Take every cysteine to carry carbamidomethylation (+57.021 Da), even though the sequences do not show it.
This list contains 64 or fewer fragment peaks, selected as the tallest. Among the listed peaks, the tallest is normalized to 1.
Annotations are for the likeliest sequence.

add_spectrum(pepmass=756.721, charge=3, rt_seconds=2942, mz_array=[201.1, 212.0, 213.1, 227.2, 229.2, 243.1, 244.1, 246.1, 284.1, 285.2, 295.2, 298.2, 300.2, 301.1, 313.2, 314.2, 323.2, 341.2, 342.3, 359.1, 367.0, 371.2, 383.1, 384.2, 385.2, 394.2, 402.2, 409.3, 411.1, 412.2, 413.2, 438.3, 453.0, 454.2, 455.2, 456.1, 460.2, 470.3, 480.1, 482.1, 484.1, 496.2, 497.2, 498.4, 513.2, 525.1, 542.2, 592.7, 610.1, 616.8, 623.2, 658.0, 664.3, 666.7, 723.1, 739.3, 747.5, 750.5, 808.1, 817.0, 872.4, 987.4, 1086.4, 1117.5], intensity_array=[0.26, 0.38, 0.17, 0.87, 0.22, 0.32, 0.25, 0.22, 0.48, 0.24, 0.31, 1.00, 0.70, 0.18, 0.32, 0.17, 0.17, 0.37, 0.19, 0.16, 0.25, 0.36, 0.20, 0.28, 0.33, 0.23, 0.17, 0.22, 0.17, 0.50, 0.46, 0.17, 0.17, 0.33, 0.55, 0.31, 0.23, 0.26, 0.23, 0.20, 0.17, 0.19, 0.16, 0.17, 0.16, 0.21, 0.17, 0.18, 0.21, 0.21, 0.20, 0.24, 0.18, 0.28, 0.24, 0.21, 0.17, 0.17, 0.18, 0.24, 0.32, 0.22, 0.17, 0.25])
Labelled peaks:
mz,ion
212.0,b3
229.2,y2-NH3
246.1,y2
323.2,b4-H2O
341.2,b4 or y3-H2O
359.1,y3
384.2,a5
394.2,b5-H2O
409.3,y7²⁺
412.2,b5
460.2,y4
525.1,b6
616.8,y11²⁺
623.2,y5
666.7,y12²⁺
723.1,y13²⁺
808.1,y15²⁺
872.4,y16²⁺
1117.5,y10
Top hit: GGPEAIEGILVDNADGHYTIVK - firm, 99%
Monoisotopic mass: 2267.1434 Da
Share of listed intensity explained: 28%
Backbone bonds with an ion: 13 of 21
Protein's organism: Bacillus subtilis
Order not shown by the fragments: G1-P3, E4-A5, G8-I9, N13-D15, G16-H17, V21-K22

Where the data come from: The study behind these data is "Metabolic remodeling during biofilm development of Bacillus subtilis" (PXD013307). Sampled organism(s): Bacillus subtilis subsp. subtilis NCIB 3610 = ATCC 6051 = DSM 10. Conditions of this sample: strain: NCIB 3610; material: pellicle biofilm cells; time: 32 h. Peptides were produced with trypsin as the protease. The data were collected using HCD fragmentation. Expect fragment mass errors of up to 0.5 m/z.